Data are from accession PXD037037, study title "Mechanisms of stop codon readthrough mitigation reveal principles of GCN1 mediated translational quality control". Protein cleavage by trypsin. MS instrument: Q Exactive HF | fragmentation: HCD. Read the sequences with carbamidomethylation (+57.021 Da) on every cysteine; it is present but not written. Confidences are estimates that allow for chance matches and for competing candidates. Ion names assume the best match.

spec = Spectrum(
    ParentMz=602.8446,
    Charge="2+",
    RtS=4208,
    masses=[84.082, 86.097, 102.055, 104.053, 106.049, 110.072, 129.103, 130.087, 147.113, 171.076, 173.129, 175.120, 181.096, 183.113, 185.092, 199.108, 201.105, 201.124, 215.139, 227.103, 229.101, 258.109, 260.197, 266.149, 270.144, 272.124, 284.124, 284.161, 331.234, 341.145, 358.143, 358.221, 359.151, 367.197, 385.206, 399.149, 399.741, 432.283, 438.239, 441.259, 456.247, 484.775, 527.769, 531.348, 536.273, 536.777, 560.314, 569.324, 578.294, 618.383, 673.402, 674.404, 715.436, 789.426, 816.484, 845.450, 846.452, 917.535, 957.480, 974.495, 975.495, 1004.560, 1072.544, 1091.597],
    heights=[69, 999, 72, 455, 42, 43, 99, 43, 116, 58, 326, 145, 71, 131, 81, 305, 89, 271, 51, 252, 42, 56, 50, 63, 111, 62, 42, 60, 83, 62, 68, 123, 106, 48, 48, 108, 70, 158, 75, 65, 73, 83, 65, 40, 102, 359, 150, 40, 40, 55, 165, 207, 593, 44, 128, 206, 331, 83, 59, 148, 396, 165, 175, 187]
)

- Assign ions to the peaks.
  147.113 y1 | 260.197 y2 | 331.234 y3 | 432.283 y4 | 531.348 y5 | 618.383 y6 | 715.436 y7 | 358.221 y7^2 | 816.484 y8 | 917.535 y9 | 1004.560 y10 | 1091.597 y11 | 201.124 b2 | 129.103 y1-H2O | 130.087 y1-NH3 | 399.741 y8-H2O^2 | 183.113 b2-H2O | 270.144 b3-H2O | 173.129 a2 | 181.096 int. TP-H2O | 185.092 int. PS | 199.108 int. TP | 266.149 int. PSV-H2O | 284.161 int. PSV | 385.206 int. TPSV | 456.247 int. PSVTA | 84.082 imm(K-NH3) | 86.097 imm(L/I)

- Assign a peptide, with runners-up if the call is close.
    ISSTTPSVTALK | 99%
Probably mixed in: MPEGDLGNTIR (2+, m/z 601.80): 175.120 y1 | 229.101 b2 | 358.143 b3 | 560.314 y5 | 673.402 y6 | 845.450 y8 | 974.495 y9